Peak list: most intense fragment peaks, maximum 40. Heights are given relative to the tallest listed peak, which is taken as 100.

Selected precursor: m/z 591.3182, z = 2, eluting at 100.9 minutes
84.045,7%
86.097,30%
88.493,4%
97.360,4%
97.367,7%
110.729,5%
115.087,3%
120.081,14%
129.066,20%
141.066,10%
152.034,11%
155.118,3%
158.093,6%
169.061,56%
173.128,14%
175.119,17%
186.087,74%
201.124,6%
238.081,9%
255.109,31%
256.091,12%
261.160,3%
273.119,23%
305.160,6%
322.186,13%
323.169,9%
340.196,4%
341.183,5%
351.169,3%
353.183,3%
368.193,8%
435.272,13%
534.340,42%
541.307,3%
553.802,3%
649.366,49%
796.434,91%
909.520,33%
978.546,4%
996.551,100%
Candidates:
  GQSLFDVLFR	99%
Mods: none; Chemical formula: C55H84N14O15; Calculated mass: 1180.6241 Da; Precursor error: -1.9 ppm; Explained intensity: 87%; Bond coverage: 8 of 9; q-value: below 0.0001; Protein's organism: Paracoccus denitrificans
Peaks accounted for: 175.12 y1 +R, 322.19 y2 +F, 435.27 y3 +L, 534.34 y4 +V, 649.37 y5 +D, 796.43 y6 +F, 909.52 y7 +L, 996.55 y8 +S, 186.09 b2 +GQ, 273.12 b3 +S, 305.16 y2-NH3, 978.55 y8-H2O, 553.80 y9-H2O++, 169.06 b2-NH3, 255.11 b3-H2O, 256.09 b3-NH3, 368.19 b4-H2O, 158.09 a2, 173.13 SL-CO internal, 201.12 SL internal, 261.16 LF internal, 84.05 Q-NH3 immonium, 86.10 L/I immonium, 120.08 F immonium

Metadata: The biological material was derived from Paracoccus denitrificans SD1. Conditions of this sample: material: cells. The enzyme used for digestion was trypsin. Acquisition details: instrument Orbitrap Exploris 480, fragmentation HCD.